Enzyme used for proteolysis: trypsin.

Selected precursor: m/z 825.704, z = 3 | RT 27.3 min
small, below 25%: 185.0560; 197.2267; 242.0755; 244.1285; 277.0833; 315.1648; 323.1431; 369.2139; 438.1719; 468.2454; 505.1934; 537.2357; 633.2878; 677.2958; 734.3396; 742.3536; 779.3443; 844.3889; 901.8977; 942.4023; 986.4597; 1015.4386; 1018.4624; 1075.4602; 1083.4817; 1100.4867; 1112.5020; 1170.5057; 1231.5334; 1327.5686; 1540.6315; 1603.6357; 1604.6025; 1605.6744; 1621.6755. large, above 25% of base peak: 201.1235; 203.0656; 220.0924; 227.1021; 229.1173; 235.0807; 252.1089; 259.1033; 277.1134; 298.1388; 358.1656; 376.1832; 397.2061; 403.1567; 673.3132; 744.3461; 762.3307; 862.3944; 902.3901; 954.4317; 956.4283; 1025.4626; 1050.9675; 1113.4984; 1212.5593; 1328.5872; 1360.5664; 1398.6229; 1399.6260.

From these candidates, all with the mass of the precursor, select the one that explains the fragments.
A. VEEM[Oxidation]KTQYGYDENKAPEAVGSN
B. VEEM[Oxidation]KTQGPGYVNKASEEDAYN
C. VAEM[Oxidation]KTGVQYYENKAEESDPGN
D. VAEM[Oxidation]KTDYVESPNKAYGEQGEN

A (VEEM[Oxidation]KTQYGYDENKAPEAVGSN). Matched b and y ions: 15 for A, 6 for B, 0 for C and 1 for D.

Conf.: secure
Interpreted peaks: 201.1235 is a(2); 203.0656 is y(2)-NH3; 220.0924 is y(2); 227.1021 is internal-PE; 229.1173 is b(2); 244.1285 is internal-VGS; 259.1033 is y(3)-H2O; 277.0833 is internal-EM[Oxidation]; 277.1134 is y(3); 298.1388 is internal-APE; 315.1648 is internal-AVGS; 358.1656 is b(3); 376.1832 is y(4); 397.2061 is internal-PEAV; 505.1934 is b(4); 633.2878 is b(5); 673.3132 is y(7); 734.3396 is b(6); 744.3461 is y(8); 844.3889 is b(7)-H2O; 862.3944 is b(7); 901.8977 is b(15)++; 1025.4626 is b(8); 1050.9675 is y(19)-NH3++; 1212.5593 is y(12)-H2O; 1360.5664 is b(11); 1603.6357 is b(13)